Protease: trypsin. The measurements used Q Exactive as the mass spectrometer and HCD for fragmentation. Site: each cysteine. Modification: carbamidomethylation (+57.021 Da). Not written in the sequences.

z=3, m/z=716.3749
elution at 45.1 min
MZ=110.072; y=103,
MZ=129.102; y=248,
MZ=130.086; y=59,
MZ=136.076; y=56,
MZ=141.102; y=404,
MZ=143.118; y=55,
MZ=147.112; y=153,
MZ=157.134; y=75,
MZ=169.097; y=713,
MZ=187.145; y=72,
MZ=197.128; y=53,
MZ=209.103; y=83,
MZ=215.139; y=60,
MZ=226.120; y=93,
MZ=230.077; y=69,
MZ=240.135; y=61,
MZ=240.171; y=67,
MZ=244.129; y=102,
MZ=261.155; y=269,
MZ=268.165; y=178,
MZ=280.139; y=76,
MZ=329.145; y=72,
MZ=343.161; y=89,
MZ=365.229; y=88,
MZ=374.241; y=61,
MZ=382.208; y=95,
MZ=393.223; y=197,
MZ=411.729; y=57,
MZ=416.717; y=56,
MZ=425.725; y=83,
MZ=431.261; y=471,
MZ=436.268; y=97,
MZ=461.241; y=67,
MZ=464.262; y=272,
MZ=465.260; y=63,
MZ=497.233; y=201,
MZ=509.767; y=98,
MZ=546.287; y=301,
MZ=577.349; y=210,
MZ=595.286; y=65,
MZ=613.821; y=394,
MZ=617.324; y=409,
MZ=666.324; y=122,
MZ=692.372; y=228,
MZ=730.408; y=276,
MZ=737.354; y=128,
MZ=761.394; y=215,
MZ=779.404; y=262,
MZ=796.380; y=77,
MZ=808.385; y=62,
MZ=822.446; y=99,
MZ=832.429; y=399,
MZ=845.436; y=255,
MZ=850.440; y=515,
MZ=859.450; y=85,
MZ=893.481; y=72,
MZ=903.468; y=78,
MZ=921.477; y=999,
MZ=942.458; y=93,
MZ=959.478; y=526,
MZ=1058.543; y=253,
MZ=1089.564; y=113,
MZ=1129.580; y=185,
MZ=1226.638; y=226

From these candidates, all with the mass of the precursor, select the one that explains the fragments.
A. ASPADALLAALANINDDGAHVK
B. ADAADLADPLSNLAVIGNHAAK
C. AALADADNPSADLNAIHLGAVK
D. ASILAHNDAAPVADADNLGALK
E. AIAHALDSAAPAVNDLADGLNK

(E)
In terms of matched b and y ions, the counts are 2 for A, 2 for B, 2 for C, 2 for D and 24 for E.

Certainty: 0.99
Fragment ions:
110.072,H immonium
129.102,y1-H2O
130.086,y1-NH3
141.102,AP-CO internal
147.112,y1
157.134,a2
169.097,AP internal
209.103,AH internal
230.077,ND internal
240.135,AAP internal
244.129,y2-NH3
261.155,y2
268.165,PAV internal
280.139,AHA internal
329.145,VND internal
343.161,NDL internal
365.229,a4
374.241,y3
382.208,PAVN internal
393.223,b4
416.717,b9-H2O(2+)
425.725,b9(2+)
431.261,y4
436.268,a5
461.241,b10(2+)
464.262,b5
497.233,PAVND internal
509.767,b11(2+)
546.287,y5
577.349,b6
613.821,y12(2+)
617.324,y6
692.372,b7
730.408,y7
761.394,b8-H2O
779.404,b8
822.446,a9
832.429,b9-H2O
845.436,y8
850.440,b9
893.481,a10
903.468,b10-H2O
921.477,b10
942.458,y9-NH3
959.478,y9
1058.543,y10
1089.564,b12
1129.580,y11
1226.638,y12